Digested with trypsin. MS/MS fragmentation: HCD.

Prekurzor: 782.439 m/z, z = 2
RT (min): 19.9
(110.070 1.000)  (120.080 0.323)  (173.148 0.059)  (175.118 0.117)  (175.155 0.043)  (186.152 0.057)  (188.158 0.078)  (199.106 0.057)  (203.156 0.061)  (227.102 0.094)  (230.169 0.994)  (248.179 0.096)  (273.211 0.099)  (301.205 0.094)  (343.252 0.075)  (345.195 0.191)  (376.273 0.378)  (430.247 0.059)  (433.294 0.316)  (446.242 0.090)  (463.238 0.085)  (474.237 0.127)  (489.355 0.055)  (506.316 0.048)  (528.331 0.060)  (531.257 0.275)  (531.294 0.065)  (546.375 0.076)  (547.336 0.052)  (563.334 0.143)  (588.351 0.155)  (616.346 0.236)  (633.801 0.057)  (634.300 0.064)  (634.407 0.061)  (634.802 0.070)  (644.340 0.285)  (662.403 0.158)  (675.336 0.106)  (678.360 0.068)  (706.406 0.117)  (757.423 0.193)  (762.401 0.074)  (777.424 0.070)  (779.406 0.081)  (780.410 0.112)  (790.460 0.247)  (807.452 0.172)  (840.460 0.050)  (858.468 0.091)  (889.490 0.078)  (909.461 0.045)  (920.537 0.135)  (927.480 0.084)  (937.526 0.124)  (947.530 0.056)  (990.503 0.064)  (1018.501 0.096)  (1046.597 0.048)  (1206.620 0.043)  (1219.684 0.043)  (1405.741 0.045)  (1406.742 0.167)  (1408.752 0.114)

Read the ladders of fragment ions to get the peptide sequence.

Neutral precursor mass: 1562.863 Da, from m/z 782.439 at charge 2+.

y-ion ladder, read starting at the C-terminus, from H2O plus a proton (19.018):
y1 376.273: +357.255 = K(+229.16)
y2 433.294: +57.021 = G
y3 546.375: +113.081 = L/I
y4 706.406: +160.031 = C(+57.02)
y5 807.452: +101.046 = T
y6 920.537: +113.085 = L/I
y ion 1219.684: +299.147 = a gap (could be L/I + W, in either order)
MH+ - last y ion: 344.19 = D with the terminal +229.16

Start at 1.007 (a proton) and follow the b series from the N-terminus:
b1 345.195: +344.188 = D with the terminal +229.16
b2 474.237: +129.042 = E
b3 531.257: +57.020 = G
b4 644.340: +113.083 = L/I
b5 757.423: +113.083 = L/I
b6 858.468: +101.045 = T
b7 1018.501: +160.033 = C(+57.02)
Gap between the last b ion and the whole peptide (MH+, less water): 527.36 = a stretch that the mass alone does not identify

Record: peptide [TMT6plex]-DEGILTC[Carbamidomethyl]IGK[TMT6plex], matched; mass 1562.874 Da, calculated. The mass differences alone cannot distinguish L from I.

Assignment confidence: 99%
Matched peaks: whole tag (230.169) | y1 (376.273) | y2 (433.294) | b4 (644.340) | b3 (531.257) | a4 (616.346) | b5 (757.423) | b1 (345.195) | y5 (807.452) | y6 (920.537) | b2 (474.237) | y4 (706.406) | b7 (1018.501) | b6 (858.468) | a2 (446.242) | y3 (546.375) | a7 (990.503) | b6-H2O (840.460) | y9 (1219.684)